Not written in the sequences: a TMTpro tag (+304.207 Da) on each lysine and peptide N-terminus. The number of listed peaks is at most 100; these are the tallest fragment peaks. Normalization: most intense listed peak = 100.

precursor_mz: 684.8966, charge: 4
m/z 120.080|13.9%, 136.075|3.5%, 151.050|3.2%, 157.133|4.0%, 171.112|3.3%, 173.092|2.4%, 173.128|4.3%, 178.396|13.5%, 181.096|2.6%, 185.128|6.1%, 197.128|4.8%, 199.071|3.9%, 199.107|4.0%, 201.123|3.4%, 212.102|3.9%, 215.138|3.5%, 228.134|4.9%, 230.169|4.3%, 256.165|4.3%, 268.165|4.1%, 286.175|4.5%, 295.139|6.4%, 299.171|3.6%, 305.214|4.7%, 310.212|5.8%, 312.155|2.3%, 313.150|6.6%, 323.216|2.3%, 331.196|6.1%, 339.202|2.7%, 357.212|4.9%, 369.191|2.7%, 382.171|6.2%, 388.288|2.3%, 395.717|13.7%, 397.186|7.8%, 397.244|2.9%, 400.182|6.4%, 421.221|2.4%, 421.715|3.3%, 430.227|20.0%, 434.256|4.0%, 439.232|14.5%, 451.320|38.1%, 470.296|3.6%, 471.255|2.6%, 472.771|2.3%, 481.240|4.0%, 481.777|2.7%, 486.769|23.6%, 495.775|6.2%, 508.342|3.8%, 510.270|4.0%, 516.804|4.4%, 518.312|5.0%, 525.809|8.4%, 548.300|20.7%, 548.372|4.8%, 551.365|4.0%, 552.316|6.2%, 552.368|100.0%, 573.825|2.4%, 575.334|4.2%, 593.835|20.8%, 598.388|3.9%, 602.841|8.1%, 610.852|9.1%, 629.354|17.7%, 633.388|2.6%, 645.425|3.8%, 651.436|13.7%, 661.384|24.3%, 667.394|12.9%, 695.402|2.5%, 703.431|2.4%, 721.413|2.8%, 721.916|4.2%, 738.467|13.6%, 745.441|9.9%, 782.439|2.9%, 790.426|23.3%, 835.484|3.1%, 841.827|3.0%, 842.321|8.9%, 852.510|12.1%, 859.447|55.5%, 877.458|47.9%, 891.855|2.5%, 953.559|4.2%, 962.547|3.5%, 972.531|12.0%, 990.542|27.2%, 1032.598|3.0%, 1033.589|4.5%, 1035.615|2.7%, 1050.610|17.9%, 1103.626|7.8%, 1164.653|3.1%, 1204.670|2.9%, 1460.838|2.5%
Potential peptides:
1. ENLESILTALALNPTNSVTK 99%
Modified residues: only the fixed ones
Calculated mass: 2735.5566 Da
Intensity explained: 62%
Species: Saccharomyces cerevisiae
Measured neutral mass: 2735.557 Da
Residues the ladder does not order: A9-L12
What each peak is:
ion	m/z
y1	451.320
y2	552.368
y3	651.436
y4	738.467
y5	852.510
y6	953.559
y7	1050.610
y7^2+	525.809
y8	1164.653
b1	434.256
b2	548.300
b3	661.384
b4	790.426
b5	877.458
b6	990.542
b7	1103.626
b8	1204.670
y5-NH3	835.484
y7-H2O	1032.598
y7-NH3	1033.589
y7-H2O^2+	516.804
y8-H2O^2+	573.825
b5-H2O	859.447
b6-H2O	972.531
a3	633.388
a6	962.547
internal-AL-CO	157.133
internal-PT-CO	171.112
internal-TA	173.092
internal-SI-CO	173.128
internal-PT-H2O	181.096
internal-AL	185.128
internal-LT-H2O	197.128
internal-PT	199.107
internal-SI	201.123
internal-NP	212.102
internal-LT	215.138
internal-NL	228.134
internal-ALA	256.165
internal-LTA-H2O	268.165
internal-LTA	286.175
internal-NPT-H2O	295.139
internal-ALN	299.171
internal-NPT	313.150
internal-TALA	357.212
internal-PTNS	400.182
tag ion	305.214

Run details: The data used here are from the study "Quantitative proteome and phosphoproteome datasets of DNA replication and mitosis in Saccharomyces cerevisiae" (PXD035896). Taxon: Saccharomyces cerevisiae. Sample details: strain: W303; material: cells; genotype: wild type; medium: YEPD (yeast extract, peptone, glucose); method: TMT isobaric labelling. Protein digestion was performed with trypsin. Fragmentation | HCD.